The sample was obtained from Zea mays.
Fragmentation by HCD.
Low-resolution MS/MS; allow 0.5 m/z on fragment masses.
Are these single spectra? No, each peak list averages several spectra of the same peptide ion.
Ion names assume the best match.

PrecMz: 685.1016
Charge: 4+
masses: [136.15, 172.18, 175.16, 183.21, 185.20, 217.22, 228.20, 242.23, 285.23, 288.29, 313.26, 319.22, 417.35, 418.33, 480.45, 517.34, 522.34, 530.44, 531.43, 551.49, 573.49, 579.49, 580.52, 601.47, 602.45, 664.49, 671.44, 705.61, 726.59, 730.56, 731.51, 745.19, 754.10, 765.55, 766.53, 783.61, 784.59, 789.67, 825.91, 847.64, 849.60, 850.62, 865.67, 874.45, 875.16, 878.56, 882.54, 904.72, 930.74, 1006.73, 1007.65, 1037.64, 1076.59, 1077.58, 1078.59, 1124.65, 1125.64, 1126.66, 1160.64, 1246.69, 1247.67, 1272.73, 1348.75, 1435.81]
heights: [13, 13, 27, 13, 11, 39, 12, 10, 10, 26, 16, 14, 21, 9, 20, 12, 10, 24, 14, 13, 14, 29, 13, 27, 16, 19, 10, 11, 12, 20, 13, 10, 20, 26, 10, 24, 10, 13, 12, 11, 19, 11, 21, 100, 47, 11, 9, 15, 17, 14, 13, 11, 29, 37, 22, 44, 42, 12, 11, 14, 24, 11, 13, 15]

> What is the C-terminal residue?
Residue: arginine (R).

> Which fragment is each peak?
[(175.16, "y1+"), (517.34, "y4+"), (664.49, "y5+"), (878.56, "y7+"), (1007.65, "y8+"), (1272.73, "y11+"), (705.61, "y12++"), (754.10, "y13++"), (789.67, "y14++"), (904.72, "y16++"), (1006.73, "y18++"), (671.44, "y18+++"), (480.45, "b4+"), (579.49, "b5+"), (726.59, "b6+"), (783.61, "b7+"), (1160.64, "b10+"), (1037.64, "b19++"), (551.49, "a5+"), (765.55, "y6+ or b7-H2O+"), (930.74, "b17++ or b8+"), (580.52, "b5+ isotope"), (784.59, "b7+ isotope")]

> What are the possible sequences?
RPLLVFGFDDAPHGHAEITFENVR, 99%

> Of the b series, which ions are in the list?
b4, b5, b6, b7, b10 and b19.